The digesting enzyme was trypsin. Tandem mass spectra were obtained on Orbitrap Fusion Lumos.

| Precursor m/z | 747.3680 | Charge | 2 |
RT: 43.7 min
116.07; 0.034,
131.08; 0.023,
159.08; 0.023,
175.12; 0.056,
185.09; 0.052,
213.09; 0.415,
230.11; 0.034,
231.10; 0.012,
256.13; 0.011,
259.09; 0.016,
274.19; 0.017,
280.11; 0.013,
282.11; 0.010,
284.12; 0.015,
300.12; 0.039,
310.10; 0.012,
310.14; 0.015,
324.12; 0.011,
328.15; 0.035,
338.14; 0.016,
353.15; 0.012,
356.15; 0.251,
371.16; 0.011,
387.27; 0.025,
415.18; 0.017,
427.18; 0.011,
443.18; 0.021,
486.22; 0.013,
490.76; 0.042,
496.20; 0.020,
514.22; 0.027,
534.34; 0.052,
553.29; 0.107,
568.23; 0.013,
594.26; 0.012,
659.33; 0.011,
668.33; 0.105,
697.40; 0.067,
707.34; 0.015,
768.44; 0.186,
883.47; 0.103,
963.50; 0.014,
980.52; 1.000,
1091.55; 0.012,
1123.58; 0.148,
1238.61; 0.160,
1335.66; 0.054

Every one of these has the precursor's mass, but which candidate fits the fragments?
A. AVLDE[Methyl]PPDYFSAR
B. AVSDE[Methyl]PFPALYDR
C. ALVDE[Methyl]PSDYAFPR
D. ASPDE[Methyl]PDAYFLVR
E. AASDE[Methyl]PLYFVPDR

The answer is D. Matched b and y ion counts: 1 for A, 1 for B, 1 for C, 17 for D and 2 for E.

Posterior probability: 90%
Identified fragments:
mz,ion
131.08,a2
159.08,b2
175.12,y1
185.09,internal SP
213.09,internal PD
231.10,internal DE[Methyl]-CO
256.13,b3
259.09,internal DE[Methyl]
274.19,y2
282.11,internal SPD-H2O
284.12,internal PDA
300.12,internal SPD
338.14,internal PDE[Methyl]-H2O
353.15,b4-H2O
356.15,internal PDE[Methyl]
371.16,b4
387.27,y3
427.18,internal E[Methyl]PDA
443.18,internal SPDE[Methyl]
486.22,a5
490.76,y8++
496.20,b5-H2O
514.22,b5
534.34,y4
553.29,y9-H2O++
568.23,internal PDE[Methyl]PD
594.26,internal PDAYF
659.33,y11-H2O++
668.33,y11++
697.40,y5
707.34,internal PDAYFL
768.44,y6
883.47,y7
963.50,y8-NH3
980.52,y8
1123.58,y9
1238.61,y10
1335.66,y11